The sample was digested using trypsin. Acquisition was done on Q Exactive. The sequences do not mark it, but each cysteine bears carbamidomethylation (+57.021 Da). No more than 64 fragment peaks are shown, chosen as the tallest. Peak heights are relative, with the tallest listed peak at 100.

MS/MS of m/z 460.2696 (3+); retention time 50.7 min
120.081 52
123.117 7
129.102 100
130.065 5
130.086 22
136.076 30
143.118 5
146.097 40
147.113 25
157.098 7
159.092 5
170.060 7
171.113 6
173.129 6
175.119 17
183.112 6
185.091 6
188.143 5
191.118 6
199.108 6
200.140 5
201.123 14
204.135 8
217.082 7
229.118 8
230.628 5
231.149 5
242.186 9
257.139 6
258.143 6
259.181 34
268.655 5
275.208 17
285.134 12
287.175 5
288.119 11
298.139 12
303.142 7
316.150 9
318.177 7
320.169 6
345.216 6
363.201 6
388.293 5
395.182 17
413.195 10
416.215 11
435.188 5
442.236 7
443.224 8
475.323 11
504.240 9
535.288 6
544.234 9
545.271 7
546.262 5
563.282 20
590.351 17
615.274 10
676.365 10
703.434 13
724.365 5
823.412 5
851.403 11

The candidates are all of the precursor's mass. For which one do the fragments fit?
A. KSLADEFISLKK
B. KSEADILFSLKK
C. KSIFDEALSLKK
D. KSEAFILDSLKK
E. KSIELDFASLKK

D - KSEAFILDSLKK. b and y ions matched to peaks: 5 for A, 5 for B, 4 for C, 9 for D and 4 for E.

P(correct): 99%
Peaks accounted for: 147.113 -> y1; 275.208 -> y2; 388.293 -> y3; 475.323 -> y4; 590.351 -> y5; 703.434 -> y6; 416.215 -> b4; 563.282 -> b5; 676.365 -> b6; 129.102 -> y1-H2O; 130.086 -> y1-NH3; 199.108 -> b2-NH3; 545.271 -> b5-H2O; 535.288 -> a5; 288.119 -> internal SEA; 298.139 -> internal LDS-H2O; 316.150 -> internal LDS; 435.188 -> internal SEAF; 120.081 -> imm. F